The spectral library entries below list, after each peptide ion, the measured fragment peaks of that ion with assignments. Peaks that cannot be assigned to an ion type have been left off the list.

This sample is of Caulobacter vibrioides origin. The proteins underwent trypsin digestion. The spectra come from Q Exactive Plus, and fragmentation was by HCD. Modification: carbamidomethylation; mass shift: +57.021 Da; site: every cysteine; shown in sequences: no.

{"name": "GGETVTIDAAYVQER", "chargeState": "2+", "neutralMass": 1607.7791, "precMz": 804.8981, "mz_array": [1165.580,951.454,836.425,327.129,1064.529,426.196,345.140,244.093,694.354,765.397,175.119,531.283], "intensity_array": [100,46,33,31,30,14,14,13,12,11,10,9], "annotation": ["y10","y8","y7","b4-H2O","y9","b5-H2O","b4","b3","y5","y6","y1","y4"]}
Confidence: 0.99

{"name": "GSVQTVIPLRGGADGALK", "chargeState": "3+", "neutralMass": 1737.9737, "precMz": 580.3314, "mz_array": [527.803,684.407,226.119,584.347,1054.602,129.102,147.113,739.920,130.086,633.877,228.134,748.432,201.123,260.197,388.254,173.128,212.103,230.114,1037.577,244.129,145.061,739.426,311.173,329.182,1167.681], "intensity_array": [100,80,51,50,47,47,44,43,39,35,34,30,27,26,23,21,17,13,12,12,11,11,11,10,9], "annotation": ["y11(2+)","y14(2+)","b3-H2O","y12(2+)","y11","y1-H2O","y1","y15-NH3(2+)","y1-NH3","y13(2+)","int(VQ)","y15(2+)","int(TV)","y2","y4","int(TV-CO)","int(QT-H2O)","int(QT)","y11-NH3","b3","b2","y15-H2O(2+)","int(VQT-H2O)","int(VQT)","y12"]}
Confidence: 0.99

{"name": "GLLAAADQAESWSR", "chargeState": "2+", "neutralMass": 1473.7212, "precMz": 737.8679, "mz_array": [1120.490,284.196,863.397,978.425,1049.465,171.113,1191.525,735.339,143.117,143.081,256.203,185.127], "intensity_array": [100,81,62,61,61,56,34,24,22,20,18,18], "annotation": ["y10","b3","y7","y8","y9","b2","y11","y6","a2","int(AA)","a3","int(LA)"]}
Confidence: 0.99